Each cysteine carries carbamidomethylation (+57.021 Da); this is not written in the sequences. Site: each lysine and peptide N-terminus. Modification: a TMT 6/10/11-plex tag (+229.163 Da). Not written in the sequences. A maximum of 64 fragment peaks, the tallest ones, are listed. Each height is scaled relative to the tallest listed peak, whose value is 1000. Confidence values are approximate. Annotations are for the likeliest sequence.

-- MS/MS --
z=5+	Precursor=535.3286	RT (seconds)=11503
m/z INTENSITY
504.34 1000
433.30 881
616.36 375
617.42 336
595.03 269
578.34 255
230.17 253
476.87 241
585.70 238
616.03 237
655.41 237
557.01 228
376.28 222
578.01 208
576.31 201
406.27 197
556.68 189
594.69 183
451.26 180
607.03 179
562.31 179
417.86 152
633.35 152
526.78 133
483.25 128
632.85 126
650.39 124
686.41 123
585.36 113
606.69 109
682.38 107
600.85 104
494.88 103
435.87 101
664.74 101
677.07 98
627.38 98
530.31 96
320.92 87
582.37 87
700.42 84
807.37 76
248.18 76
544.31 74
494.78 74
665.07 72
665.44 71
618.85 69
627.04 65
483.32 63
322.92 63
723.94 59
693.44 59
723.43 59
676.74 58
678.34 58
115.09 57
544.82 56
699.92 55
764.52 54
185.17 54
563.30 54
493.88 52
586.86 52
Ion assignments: 376.28 -> y1, 433.30 -> y2, 504.34 -> y3, 617.42 -> y4, 483.25 -> b6^2+, 526.78 -> b7^2+, 576.31 -> b8^2+, 632.85 -> b9^2+, 682.38 -> b10^2+, 578.01 -> b13^3+, 616.03 -> b14^3+, 230.17 -> cleaved tag, 578.34 -> b13^3+ isotope, 616.36 -> b14^3+ isotope, 633.35 -> b9^2+ isotope
Putative peptide: M(+15.99)FLRGDSVIVVLRNPLIAGK
ID confidence: firm
PTMs: oxidation on M1
Elemental formula: C116[13C]8H212N30[15N]2O30S
Calculated mass: 2671.5977 Da
Share of listed intensity explained: 46%
Bonds covered: 11 of 19
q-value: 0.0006
Precursor neutral mass: 2671.607 Da
Residues the ladder does not order: M1-D6, V11-R13, P15-L16

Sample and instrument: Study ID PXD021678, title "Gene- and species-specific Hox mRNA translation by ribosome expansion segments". Source organism: Mus musculus. The study asks how a stem-loop in the 5' UTR of mouse Hoxa9 mRNA recruits ribosomes through rRNA expansion segment ES9S. RNA-protein complexes were pulled down with 4xS1m-aptamer fusion RNAs (Hoxa9 elements P3 and P4 in C3H/10T1/2 cell lysate; Hoxa9 IRES180 and an unrelated viral IRES in E11.5 embryo lysate) against an aptamer-only control, and quantified by TMT 6plex. Sample conditions: strain: C3H/10T1/2; material: cell lysate; extract: 4xS1m aptamer RNA pulldown, RNase A eluate. Digestion enzyme: trypsin. Run on LTQ Orbitrap Elite, fragmented with HCD.